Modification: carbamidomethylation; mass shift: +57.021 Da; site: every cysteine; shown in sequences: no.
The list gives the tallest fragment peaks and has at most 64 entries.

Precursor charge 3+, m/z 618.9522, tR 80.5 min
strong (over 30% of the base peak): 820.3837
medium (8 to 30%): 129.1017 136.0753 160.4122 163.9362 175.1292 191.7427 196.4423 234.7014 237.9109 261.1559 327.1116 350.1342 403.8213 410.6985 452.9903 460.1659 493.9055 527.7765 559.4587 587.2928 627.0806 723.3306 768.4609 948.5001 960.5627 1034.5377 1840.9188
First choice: YADLTDDQLPSCESLK
Certainty: tentative
Assigned peaks: 820.3837 = y7; 723.3306 = y6; 350.1342 = b3; 136.0753 = imm Y; 410.6985 = y7(2+); 129.1017 = y1-H2O; 460.1659 = int TDDQ

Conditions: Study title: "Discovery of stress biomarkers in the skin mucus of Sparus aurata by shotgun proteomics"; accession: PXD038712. The sample was prepared from Sparus aurata. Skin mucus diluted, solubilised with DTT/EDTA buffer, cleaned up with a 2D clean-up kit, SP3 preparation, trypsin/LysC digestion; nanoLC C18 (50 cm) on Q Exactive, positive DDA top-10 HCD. The sample: material: skin mucus; treatment: hypoxia. Enzyme: trypsin. Spectrometer: Q Exactive.